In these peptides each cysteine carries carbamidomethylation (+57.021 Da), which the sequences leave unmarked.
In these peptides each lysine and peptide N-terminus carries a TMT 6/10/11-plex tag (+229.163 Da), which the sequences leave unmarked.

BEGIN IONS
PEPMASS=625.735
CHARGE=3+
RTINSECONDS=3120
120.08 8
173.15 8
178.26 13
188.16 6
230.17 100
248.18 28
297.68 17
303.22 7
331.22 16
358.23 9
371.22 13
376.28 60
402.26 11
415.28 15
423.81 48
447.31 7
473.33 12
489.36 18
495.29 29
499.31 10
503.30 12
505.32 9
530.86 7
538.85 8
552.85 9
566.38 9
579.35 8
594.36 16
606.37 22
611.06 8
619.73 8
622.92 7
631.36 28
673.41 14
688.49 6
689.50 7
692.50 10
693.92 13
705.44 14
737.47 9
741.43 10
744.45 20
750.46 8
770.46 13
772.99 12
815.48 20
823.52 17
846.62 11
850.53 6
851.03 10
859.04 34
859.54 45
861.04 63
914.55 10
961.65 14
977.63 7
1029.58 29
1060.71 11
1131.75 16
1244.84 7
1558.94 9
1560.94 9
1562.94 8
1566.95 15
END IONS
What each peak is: 230.17 whole tag | 303.22 a(1) | 331.22 b(1) | 376.28 y(1) | 402.26 b(2) | 423.81 y(3)^2 | 489.36 y(2) | 503.30 b(3) | 530.86 y(5)^2 | 566.38 y(6)^2 | 619.73 precursor-H2O^3 | 622.92 y(7)^2 | 631.36 b(4) | 693.92 b(9)^2 | 737.47 y(9)^2 | 744.45 b(5) | 750.46 b(10)^2 | 772.99 y(10)^2 | 815.48 b(6) | 846.62 y(3) | 914.55 b(7) | 961.65 y(4) | 1029.58 b(8) | 1060.71 y(5) | 1131.75 y(6) | 1244.84 y(7)
First choice: TATQLAVDKIK - 99%
Modifications: only the fixed ones | Molecular formula: C76[13C]12H154N17[15N]3O23 | Explained intensity: 48% | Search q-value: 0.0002

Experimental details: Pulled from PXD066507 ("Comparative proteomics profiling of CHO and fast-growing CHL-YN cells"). Organism: Cricetulus griseus. Sample details: tmt channels: CHO-K1-IgG cells, CHL-YN-IgG cells, lung tissue (triplicates); fraction: 12. The proteins were cleaved with trypsin. Instrument used: Orbitrap Fusion Lumos. Fragmentation used: HCD.